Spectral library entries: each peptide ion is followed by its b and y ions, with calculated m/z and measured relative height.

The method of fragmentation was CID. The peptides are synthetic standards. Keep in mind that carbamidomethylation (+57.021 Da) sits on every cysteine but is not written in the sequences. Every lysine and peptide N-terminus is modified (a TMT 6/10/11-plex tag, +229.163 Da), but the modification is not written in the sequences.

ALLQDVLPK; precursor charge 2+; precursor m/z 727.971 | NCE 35
301.207|14 (b(1))
376.276|13 (y(1))
414.291|23 (b(2))
473.328|100 (y(2))
527.375|25 (b(3))
586.413|21 (y(3))
655.434|19 (b(4))
685.481|43 (y(4))
770.461|65 (b(5))
800.508|16 (y(5))
869.529|35 (b(6))
928.567|17 (y(6))
982.613|59 (b(7))
1041.651|14 (y(7))
1079.666|1 (b(8))
1154.735|7 (y(8))

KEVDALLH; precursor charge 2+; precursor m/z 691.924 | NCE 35
269.161|5 (y(2))
453.282|9 (y(4))
465.787|9 (b(4)++)
501.305|9 (b(5)++)
557.847|57 (b(6)++)
568.309|1 (y(5))
587.428|2 (b(1))
614.389|100 (b(7)++)
667.377|2 (y(6))
716.471|3 (b(2))
815.539|2 (b(3))
930.566|18 (b(4))
1001.603|4 (b(5))
1114.687|13 (b(6))
1227.771|32 (b(7))

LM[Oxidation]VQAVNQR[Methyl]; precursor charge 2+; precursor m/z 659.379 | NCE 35
189.135|24 (y(1))
301.174|12 (y(5)++)
317.193|26 (y(2))
343.254|68 (b(1))
365.204|6 (y(6)++)
414.738|21 (y(7)++)
431.236|38 (y(3))
488.256|15 (y(8)++)
490.290|29 (b(2))
530.305|24 (y(4))
589.358|29 (b(3))
601.342|65 (y(5))
717.417|44 (b(4))
729.400|47 (y(6))
788.454|29 (b(5))
828.469|50 (y(7))
887.522|76 (b(6))
975.504|56 (y(8))
1001.565|53 (b(7))
1129.624|100 (b(8))

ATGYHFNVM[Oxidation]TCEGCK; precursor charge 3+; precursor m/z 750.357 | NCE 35
361.689|4 (y(4)++)
376.276|16 (y(1))
380.203|29 (b(5)++)
441.704|2 (y(5)++)
453.737|20 (b(6)++)
459.276|4 (b(3))
492.228|2 (y(6)++)
510.759|100 (b(7)++)
536.306|13 (y(2))
560.293|36 (b(8)++)
565.746|4 (y(7)++)
593.328|62 (y(3))
615.280|5 (y(8)++)
622.340|29 (b(4))
633.811|60 (b(9)++)
672.301|7 (y(9)++)
684.334|16 (b(10)++)
722.370|27 (y(4))
759.399|25 (b(5))
764.350|5 (b(11)++)
814.365|9 (y(11)++)
828.871|36 (b(12)++)
857.382|13 (b(13)++)
882.401|31 (y(5))
906.467|16 (b(6))
924.407|4 (y(13)++)
937.397|13 (b(14)++)
974.931|4 (y(14)++)
983.449|55 (y(6))
1020.510|11 (b(7))
1119.578|9 (b(8))
1130.484|25 (y(7))
1229.553|9 (y(8))
1266.614|2 (b(9))
1343.595|7 (y(9))

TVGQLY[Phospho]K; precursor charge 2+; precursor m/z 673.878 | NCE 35
331.218|48 (b(1))
376.276|91 (y(1))
430.286|63 (b(2))
459.238|5 (y(5)++)
487.308|28 (b(3))
508.773|11 (y(6)++)
615.366|48 (b(4))
619.305|35 (y(2))
728.450|22 (b(5))
732.389|33 (y(3))
860.448|5 (y(4))
917.469|100 (y(5))
971.480|16 (b(6))
1016.538|45 (y(6))

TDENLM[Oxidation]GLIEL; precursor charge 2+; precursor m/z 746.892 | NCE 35
261.145|17 (y(2))
374.229|21 (y(3))
487.313|100 (y(4))
544.334|46 (y(5))
575.287|17 (b(3))
689.330|8 (b(4))
691.370|42 (y(6))
802.414|17 (b(5))
804.454|4 (y(7))
949.450|29 (b(6))
1006.471|25 (b(7))
1119.555|75 (b(8))
1232.639|83 (b(9))